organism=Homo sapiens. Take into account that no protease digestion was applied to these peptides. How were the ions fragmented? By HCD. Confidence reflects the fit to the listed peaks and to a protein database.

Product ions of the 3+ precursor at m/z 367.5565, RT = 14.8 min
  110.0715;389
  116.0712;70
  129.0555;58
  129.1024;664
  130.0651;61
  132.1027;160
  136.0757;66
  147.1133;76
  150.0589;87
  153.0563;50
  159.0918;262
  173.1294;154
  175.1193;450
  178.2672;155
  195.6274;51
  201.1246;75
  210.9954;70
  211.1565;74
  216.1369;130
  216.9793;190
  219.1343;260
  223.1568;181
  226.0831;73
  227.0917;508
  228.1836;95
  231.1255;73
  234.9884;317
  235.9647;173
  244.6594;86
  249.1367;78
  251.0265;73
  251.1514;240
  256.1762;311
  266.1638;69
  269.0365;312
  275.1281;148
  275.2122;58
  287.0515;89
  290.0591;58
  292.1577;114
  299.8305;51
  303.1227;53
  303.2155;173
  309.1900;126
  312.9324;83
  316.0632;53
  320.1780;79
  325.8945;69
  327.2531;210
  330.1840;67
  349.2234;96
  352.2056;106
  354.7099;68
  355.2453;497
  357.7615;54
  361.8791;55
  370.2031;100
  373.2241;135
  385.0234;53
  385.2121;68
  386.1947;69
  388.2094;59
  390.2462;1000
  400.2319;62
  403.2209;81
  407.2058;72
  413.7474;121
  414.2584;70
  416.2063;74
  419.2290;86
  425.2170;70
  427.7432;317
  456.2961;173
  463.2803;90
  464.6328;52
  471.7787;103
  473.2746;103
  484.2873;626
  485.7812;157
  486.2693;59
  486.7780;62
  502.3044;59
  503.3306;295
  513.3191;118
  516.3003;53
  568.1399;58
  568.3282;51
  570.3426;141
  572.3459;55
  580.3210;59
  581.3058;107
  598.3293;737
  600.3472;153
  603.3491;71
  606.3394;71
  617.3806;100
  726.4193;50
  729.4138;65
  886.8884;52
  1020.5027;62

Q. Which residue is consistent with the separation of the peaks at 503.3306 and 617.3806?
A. The peaks are 114.0500 apart, matching asparagine (N) with residue mass 114.0429.

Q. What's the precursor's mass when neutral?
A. 1099.648 Da, where the mass equals 3 times (m/z − 1.00728).

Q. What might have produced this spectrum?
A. RVVENISKR
Confidence: confident, 99%
Also possible: none found

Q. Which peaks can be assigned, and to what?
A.
175.1193  y1
195.6274  y3(2+)
228.1836  a2
256.1762  b2
303.2155  y2
309.1900  y5(2+)
327.2531  a3
355.2453  b3
361.8791  prec-NH3(3+)
373.2241  y3-NH3
390.2462  y3
456.2961  a4
484.2873  b4
503.3306  y4
580.3210  b5-H2O
581.3058  b5-NH3
598.3293  b5
600.3472  y5-NH3
617.3806  y5

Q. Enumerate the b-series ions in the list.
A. b2, b3, b4 and b5.